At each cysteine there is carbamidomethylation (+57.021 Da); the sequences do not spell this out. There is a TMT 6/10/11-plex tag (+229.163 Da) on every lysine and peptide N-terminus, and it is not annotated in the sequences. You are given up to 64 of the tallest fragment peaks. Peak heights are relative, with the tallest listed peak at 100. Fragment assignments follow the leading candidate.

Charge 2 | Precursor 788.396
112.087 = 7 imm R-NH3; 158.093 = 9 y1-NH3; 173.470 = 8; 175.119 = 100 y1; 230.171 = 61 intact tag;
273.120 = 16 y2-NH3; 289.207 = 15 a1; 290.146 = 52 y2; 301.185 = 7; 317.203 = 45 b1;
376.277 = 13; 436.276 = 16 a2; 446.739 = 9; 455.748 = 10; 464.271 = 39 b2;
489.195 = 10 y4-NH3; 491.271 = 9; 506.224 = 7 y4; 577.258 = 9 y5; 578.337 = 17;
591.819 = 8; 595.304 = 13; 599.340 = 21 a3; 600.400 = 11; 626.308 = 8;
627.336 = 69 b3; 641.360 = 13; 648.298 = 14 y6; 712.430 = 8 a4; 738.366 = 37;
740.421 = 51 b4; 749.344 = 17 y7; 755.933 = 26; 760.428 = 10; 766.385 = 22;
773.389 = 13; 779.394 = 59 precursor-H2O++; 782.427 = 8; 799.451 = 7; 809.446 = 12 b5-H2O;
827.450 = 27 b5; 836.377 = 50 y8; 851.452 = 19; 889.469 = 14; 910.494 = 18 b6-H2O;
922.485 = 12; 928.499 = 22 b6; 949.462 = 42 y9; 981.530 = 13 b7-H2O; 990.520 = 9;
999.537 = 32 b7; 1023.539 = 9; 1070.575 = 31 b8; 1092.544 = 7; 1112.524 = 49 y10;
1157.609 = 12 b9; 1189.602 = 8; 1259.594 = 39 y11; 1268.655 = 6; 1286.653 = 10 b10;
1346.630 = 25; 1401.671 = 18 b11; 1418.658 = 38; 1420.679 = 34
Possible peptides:
#1 SFYLSTAASEDR - firm, 99%
Modified residues: only the fixed ones; Elemental formula: C66[13C]4H107N16[15N]O24; Share of listed intensity explained: 70%; Protein match: Peptidase C1A papain C-terminal domain-containing protein (CHLRE_01g010832v5, A0A2K3E5G0); Position in protein: 350-361; Organism: Chlamydomonas reinhardtii; Precursor neutral mass: 1574.777 Da; Order taken from the database: none

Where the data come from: Derived from Chlamydomonas reinhardtii. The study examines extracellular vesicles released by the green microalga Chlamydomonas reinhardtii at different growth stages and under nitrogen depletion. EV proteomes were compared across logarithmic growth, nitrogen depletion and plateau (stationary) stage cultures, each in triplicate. Conditions of this sample: material: extracellular vesicles from culture medium. Digestion: trypsin. The spectra come from Orbitrap Fusion, and fragmentation was by HCD.